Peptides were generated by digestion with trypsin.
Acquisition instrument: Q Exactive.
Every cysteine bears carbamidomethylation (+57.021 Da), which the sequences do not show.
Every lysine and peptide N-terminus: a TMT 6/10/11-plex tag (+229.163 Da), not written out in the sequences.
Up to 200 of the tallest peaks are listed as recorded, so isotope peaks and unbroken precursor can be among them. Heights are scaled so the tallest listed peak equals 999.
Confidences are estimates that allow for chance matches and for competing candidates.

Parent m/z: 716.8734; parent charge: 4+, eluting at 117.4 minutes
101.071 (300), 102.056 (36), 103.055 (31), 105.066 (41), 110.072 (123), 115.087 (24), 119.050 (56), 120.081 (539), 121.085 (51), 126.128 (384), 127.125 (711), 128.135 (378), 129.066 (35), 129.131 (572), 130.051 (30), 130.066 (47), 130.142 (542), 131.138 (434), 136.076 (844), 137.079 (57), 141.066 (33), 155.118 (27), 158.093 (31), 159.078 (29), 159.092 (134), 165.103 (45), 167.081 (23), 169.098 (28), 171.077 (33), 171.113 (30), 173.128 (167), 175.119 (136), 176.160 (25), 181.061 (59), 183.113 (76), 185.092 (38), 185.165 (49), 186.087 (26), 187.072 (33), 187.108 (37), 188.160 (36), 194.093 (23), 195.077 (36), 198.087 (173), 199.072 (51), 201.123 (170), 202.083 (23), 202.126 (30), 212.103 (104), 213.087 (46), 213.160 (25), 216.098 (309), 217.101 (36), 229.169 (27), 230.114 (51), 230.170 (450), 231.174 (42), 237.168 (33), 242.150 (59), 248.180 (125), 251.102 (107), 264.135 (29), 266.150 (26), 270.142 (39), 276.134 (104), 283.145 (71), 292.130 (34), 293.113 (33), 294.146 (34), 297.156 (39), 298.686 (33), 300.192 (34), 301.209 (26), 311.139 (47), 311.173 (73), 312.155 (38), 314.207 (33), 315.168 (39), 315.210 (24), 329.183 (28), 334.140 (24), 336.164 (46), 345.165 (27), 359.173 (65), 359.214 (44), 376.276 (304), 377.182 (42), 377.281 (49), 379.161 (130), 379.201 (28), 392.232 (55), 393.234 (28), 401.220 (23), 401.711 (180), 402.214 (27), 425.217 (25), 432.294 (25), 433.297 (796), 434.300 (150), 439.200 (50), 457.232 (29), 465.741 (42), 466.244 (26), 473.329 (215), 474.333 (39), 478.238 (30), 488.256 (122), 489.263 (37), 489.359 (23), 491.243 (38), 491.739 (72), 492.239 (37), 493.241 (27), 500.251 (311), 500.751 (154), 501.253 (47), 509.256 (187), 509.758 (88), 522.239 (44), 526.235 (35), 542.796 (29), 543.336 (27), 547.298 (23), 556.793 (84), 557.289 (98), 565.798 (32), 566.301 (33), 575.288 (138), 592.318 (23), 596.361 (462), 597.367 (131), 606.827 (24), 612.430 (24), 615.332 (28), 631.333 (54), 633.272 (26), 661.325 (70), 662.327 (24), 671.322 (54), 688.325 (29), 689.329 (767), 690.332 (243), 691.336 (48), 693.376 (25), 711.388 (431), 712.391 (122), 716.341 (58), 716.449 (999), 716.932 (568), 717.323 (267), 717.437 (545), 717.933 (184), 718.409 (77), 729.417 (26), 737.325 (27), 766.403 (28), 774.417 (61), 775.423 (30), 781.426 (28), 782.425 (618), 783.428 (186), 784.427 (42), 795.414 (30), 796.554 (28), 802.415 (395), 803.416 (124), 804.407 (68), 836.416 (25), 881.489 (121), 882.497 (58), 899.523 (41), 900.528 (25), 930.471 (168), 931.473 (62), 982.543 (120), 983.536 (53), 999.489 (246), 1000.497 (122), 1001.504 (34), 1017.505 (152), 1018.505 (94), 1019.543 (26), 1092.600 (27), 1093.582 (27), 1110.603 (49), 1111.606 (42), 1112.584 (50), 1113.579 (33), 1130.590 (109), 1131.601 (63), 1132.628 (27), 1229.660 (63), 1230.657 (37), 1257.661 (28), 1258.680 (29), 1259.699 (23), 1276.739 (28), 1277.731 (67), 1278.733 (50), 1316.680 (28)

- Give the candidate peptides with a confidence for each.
  EESNLQSLVSQYFQTVADYGK
Certainty: 99%

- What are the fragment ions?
  imm Q	101.071
imm E	102.056
imm F	120.081
imm F+i	121.085
tag reporter	126.128
tag reporter	127.125
tag reporter	128.135
tag reporter	129.131
tag reporter	130.142
tag reporter	131.138
imm Y	136.076
imm Y+i	137.079
internal AD-CO	159.078
internal VS-H2O	169.098
internal VA	171.113
internal SL-CO	173.128
internal SL-H2O	183.113
internal LV-CO	185.165
internal AD	187.072
internal VS	187.108
internal QS-H2O	198.087
internal SL	201.123
internal SN	202.083
internal SL+i	202.126
internal QT-H2O	212.103
internal LV	213.160
internal QS	216.098
internal QS+i	217.101
internal QT	230.114
tag ion	230.170
tag ion+i	231.174
internal LQ	242.150
internal QY-CO	264.135
internal FQ	276.134
internal YF-CO	283.145
internal QY	292.130
internal SNL-H2O	297.156
y3²⁺	298.686
internal SLV	300.192
internal YF	311.139
internal LQS-H2O	311.173
internal SNL	315.168
internal LQS	329.183
internal FQT-H2O	359.173
b1	359.214
y1	376.276
internal FQT	377.182
y1+i	377.281
internal SQY	379.161
y2	433.297
y2+i	434.300
internal QYF	439.200
b2	488.256
b2+i	489.263
a3	547.298
b3	575.288
y3	596.361
y3+i	597.367
b4-H2O	671.322
b4	689.329
b4+i	690.332
b4+2i	691.336
y4-H2O	693.376
y4	711.388
y4+i	712.391
a5	774.417
a5+i	775.423
y5	782.425
y5+i	783.428
y5+2i	784.427
b5	802.415
b5+i	803.416
y6	881.489
y6+i	882.497
b6	930.471
b6+i	931.473
y7	982.543
b7-H2O	999.489
b7-H2O+i	1000.497
b7-H2O+2i	1001.504
b7	1017.505
b7+i	1018.505
y8-NH3	1093.582
y8	1110.603
y8+i	1111.606
b8-H2O	1112.584
b8-H2O+i	1113.579
b8	1130.590
b8+i	1131.601
b9	1229.660
b9+i	1230.657
y9	1257.661
b10	1316.680

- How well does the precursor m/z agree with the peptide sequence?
  m/z (calc) = 716.8734; error = 0.0 ppm.

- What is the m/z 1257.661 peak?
  Assignment for m/z 1257.661: y9, i.e. the last 9 residues (FQTVADYGK), charge 1+.

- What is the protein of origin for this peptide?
  Apolipoprotein A-II (APOA2, P81644), residues 26 to 46.